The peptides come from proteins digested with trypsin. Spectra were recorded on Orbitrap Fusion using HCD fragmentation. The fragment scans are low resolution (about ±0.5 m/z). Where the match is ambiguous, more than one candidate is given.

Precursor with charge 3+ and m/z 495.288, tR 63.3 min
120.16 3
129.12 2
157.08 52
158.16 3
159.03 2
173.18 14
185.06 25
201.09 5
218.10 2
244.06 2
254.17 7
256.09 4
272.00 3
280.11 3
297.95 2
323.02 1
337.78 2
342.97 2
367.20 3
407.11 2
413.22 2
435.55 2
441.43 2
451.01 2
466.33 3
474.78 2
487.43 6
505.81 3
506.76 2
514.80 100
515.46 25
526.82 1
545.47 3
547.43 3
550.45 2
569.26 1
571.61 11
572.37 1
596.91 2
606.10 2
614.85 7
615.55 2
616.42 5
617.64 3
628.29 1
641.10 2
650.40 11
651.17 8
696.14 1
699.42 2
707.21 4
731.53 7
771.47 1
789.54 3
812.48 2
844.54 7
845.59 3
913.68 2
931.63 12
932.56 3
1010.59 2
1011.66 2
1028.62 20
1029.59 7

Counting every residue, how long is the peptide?
14 residues in total.

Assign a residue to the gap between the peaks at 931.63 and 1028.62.
The observed gap, 96.99, agrees with the residue mass of proline (P), 97.05.

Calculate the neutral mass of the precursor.
Evaluating 3 × (m/z − 1.00728) gives 1482.842 Da.

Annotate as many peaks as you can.
* 218.10 = y2 +AK
* 487.43 = y4 +LR
* 616.42 = y5 +E
* 731.53 = y6 +D
* 844.54 = y7 +L
* 931.63 = y8 +S
* 466.33 = y8²⁺
* 1028.62 = y9 +P
* 514.80 = y9²⁺
* 571.61 = y10²⁺ +L
* 614.85 = y11²⁺ +S
* 650.40 = y12²⁺ +A
* 707.21 = y13²⁺ +L
* 185.06 = b2 +AL
* 256.09 = b3 +A
* 201.09 = y2-NH3
* 1010.59 = y9-H2O
* 157.08 = a2
* 845.59 = y7+i
* 932.56 = y8+i
* 1029.59 = y9+i

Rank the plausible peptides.
ALASLPSLDELRAK
Match confidence: 0.99

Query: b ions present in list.
b2 and b3.

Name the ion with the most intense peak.
m/z 514.80 represents y9²⁺, namely the last 9 residues (PSLDELRAK), charge 2+.

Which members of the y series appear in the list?
y2, y4, y5, y6, y7, y8, y9, y10, y11, y12 and y13.